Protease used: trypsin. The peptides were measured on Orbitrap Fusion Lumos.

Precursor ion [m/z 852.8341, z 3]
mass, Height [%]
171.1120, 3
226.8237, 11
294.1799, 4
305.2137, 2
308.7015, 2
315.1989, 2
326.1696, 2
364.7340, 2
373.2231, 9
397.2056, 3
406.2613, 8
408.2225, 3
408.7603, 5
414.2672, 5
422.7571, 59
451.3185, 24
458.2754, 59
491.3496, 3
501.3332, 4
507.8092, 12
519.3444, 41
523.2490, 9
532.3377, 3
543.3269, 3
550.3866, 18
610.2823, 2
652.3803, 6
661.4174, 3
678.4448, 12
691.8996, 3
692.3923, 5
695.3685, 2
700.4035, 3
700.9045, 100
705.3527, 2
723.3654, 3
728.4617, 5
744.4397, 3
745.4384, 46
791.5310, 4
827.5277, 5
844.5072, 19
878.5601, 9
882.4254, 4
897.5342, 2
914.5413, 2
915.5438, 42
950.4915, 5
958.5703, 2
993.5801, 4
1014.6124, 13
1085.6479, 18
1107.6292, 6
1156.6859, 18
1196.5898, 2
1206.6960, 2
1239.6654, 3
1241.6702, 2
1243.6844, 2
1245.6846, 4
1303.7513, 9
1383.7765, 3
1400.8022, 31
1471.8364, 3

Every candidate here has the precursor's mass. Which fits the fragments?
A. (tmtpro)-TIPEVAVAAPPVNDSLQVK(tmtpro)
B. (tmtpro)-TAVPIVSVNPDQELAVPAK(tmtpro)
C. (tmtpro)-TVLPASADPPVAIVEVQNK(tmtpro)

A
Matched ions (b and y): 21 for A, 2 for B and 2 for C.

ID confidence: 99%
Ion assignments:
171.1120 → int(VA)
294.1799 → int(PPV)
305.2137 → cleaved tag
326.1696 → int(PEV)
397.2056 → int(PEVA)
406.2613 → b_1
408.2225 → int(PPVN)
451.3185 → y_1
491.3496 → a_2
501.3332 → b_2-H2O
519.3444 → b_2
523.2490 → int(PPVND)
550.3866 → y_2
610.2823 → int(PPVNDS)
652.3803 → y_9++
661.4174 → y_3-NH3
678.4448 → y_3
691.8996 → y_10-H2O++
692.3923 → y_10-NH3++
700.9045 → y_10++
745.4384 → b_4
791.5310 → y_4
844.5072 → b_5
878.5601 → y_5
897.5342 → b_6-H2O
915.5438 → b_6
993.5801 → y_6
1014.6124 → b_7
1085.6479 → b_8
1107.6292 → y_7
1156.6859 → b_9
1206.6960 → y_8
1303.7513 → y_9
1383.7765 → y_10-NH3
1400.8022 → y_10
1471.8364 → y_11